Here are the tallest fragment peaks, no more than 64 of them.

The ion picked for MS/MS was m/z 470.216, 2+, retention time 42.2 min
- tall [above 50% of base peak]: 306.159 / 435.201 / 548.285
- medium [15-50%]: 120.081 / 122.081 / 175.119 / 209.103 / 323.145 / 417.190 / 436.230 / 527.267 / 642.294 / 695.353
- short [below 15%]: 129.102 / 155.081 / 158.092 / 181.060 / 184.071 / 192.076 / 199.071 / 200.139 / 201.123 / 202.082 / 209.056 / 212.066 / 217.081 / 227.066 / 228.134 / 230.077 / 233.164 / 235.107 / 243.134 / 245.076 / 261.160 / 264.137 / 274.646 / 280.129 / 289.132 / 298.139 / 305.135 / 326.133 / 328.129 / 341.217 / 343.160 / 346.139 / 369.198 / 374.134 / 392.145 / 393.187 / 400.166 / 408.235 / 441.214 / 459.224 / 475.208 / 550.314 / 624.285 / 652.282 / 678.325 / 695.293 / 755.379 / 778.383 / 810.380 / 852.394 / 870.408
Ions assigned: 120.081 = imm F, 158.092 = y1-NH3, 175.119 = y1, 217.081 = a2, 227.066 = b2-H2O, 233.164 = internal-FI-CO, 243.134 = internal-IE, 245.076 = b2, 261.160 = internal-FI, 274.646 = y4++, 289.132 = y2-NH3, 306.159 = y2, 374.134 = b3-H2O, 392.145 = b3, 417.190 = y3-H2O, 435.201 = y3, 548.285 = y4, 678.325 = y5-NH3, 695.353 = y5, 810.380 = y6
Shortlist:
- EDFIEMR (0.99)
Theoretical neutral mass: 938.4168 Da; Share of listed intensity explained: 58%; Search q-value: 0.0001; Observed mass: 938.417 Da; Residues the ladder does not order: none
Looks chimeric with: AHNIINDINDIDGTGHR, charge 4, m/z 469.48; its peaks: 209.103 = b2, 323.145 = b3, 369.198 = y3, 436.230 = b4, 527.267 = y5, 642.294 = y6, 755.379 = y7, 778.383 = b7, 870.408 = y8

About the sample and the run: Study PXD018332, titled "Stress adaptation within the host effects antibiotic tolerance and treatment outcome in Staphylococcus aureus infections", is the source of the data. The analysed material came from Staphylococcus aureus. Insoluble protein fraction digested with trypsin by microwave-assisted digestion (60°C, 30 min), dried, dissolved in 0.1% formic acid; nanoAcquity UPLC coupled to Q Exactive, HCD fragmentation. Sample conditions: extract: insoluble protein fraction, trypsin digest. Proteolysis was carried out with trypsin. Instrument for these spectra: Q Exactive.